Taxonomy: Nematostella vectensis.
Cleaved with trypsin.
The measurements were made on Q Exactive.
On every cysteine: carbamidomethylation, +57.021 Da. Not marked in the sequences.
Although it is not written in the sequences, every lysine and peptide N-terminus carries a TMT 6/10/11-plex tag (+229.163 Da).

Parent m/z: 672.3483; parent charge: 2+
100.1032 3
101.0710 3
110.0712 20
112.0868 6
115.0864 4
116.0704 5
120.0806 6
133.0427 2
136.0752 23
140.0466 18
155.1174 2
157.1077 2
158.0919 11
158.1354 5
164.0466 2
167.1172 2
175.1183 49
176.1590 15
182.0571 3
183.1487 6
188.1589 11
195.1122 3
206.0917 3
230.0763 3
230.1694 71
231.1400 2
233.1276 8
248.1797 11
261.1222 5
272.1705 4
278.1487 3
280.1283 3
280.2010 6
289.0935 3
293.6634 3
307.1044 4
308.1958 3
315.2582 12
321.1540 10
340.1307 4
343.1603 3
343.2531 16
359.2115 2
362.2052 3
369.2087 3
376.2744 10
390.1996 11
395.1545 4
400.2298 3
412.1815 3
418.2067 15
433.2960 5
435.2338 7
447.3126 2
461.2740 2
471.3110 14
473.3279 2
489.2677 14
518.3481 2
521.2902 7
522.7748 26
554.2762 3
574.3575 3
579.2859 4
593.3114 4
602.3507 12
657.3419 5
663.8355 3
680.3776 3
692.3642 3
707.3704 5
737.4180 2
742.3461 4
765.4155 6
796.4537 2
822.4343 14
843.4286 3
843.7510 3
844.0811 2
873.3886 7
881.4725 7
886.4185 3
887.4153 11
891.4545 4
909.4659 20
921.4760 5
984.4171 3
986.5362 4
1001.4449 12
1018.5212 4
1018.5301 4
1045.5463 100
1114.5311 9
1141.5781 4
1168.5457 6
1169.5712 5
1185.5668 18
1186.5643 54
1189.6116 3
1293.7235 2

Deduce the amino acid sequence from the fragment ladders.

The precursor's neutral mass is 1342.682 Da, given m/z 672.3483 and charge 2+.

Stepping through the y ions from the C-terminus, beginning from water plus a proton (19.018):
y1 175.1183: +156.1005 = R
y3 435.2338: +260.1155 = possibly L/I + M(+15.99), or P + Y (order not shown)
y5 579.2859: +144.0521 = possibly G + S (order not shown)
y6 742.3461: +163.0602 = Y
y7 873.3886: +131.0425 = M
y8 1001.4449: +128.0563 = Q
Step from the last y ion to MH+: 342.24 = L/I with the terminal +229.16

b-ion series, N-terminus onward, starting at 1.007 (a proton):
b1 343.2531: +342.2458 = L/I with the terminal +229.16
b2 471.3110: +128.0579 = Q
b3 602.3507: +131.0397 = M
b4 765.4155: +163.0648 = Y
b5 822.4343: +57.0188 = G
b6 909.4659: +87.0316 = S
b8 1169.5712: +260.1053 = possibly L/I + M(+15.99), or P + Y (order not shown)
End of the b ladder to MH+ - H2O: 156.11 = R

Result: LQMYGS[gap 260.1053]R, incomplete where a mass is shown. L is written for L/I.

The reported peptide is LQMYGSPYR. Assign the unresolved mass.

260.1053 = PY (calculated 260.116)
Calculated mass 1342.691 Da; observed 1342.682 Da.

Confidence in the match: very high
Annotation:
* 101.07 = Q immonium
* 112.09 = R-NH3 immonium
* 136.08 = Y immonium
* 157.11 = y1-H2O
* 158.09 = y1-NH3
* 175.12 = y1
* 230.17 = intact tag
* 315.26 = a1
* 321.15 = y2-NH3
* 343.25 = b1
* 418.21 = y3-NH3
* 435.23 = y3
* 471.31 = b2
* 574.36 = a3
* 579.29 = y5
* 602.35 = b3
* 663.84 = parent-NH3 2+
* 737.42 = a4
* 742.35 = y6
* 765.42 = b4
* 822.43 = b5
* 873.39 = y7
* 881.47 = a6
* 891.45 = b6-H2O
* 909.47 = b6
* 984.42 = y8-NH3
* 1001.44 = y8
* 1169.57 = b8